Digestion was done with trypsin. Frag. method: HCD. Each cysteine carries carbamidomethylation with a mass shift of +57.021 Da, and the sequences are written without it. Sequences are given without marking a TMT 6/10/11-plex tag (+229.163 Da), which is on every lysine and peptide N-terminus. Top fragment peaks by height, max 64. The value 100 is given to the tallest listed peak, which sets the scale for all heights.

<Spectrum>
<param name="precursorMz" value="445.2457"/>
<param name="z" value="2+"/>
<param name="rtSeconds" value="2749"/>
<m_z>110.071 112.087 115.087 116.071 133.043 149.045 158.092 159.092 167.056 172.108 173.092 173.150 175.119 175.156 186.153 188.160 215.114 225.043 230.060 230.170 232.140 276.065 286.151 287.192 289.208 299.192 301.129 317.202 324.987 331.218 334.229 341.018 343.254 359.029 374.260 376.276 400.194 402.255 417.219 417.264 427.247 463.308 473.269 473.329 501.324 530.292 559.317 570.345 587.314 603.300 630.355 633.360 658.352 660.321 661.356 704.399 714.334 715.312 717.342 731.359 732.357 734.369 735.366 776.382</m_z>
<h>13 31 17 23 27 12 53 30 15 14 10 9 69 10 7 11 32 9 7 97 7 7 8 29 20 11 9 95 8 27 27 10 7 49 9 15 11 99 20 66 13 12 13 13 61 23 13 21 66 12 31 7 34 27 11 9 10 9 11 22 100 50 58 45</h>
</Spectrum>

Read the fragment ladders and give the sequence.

Neutral mass 888.477 Da (precursor m/z 445.2457, 2+).

y series | from C-terminus | start H2O + H+ (19.018):
y1 175.119: +156.101 = R
y2 232.140: +57.021 = G
y? 417.219: +185.079 = possibly A + N, or G + Q (order not shown)
y? 603.300: +186.081 = W
Between the last y ion and the whole peptide (MH+): 286.18 = G with the terminal +229.16

b ladder (N-terminus first), start = proton (1.007):
b1 287.192: +286.185 = G with the terminal +229.16
b2 473.269: +186.077 = W
b3 530.292: +57.023 = G
b4 587.314: +57.022 = G
b5 658.352: +71.038 = A
Final b -> MH+ less water: 213.12 = possibly G + R, or N + V (order not shown)

Match = GWGGAGR, mass (calc.) = 888.477 Da.

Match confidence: 98%
Explained peaks:
112.087 imm. R-NH3
158.092 y1-NH3
159.092 imm. W
175.119 y1
215.114 y2-NH3
230.170 tag ion
232.140 y2
286.151 y3-NH3
287.192 b1
301.129 internal-WGG
400.194 y5-NH3
417.219 y5
473.269 b2
530.292 b3
559.317 a4
587.314 b4
603.300 y6
630.355 a5
658.352 b5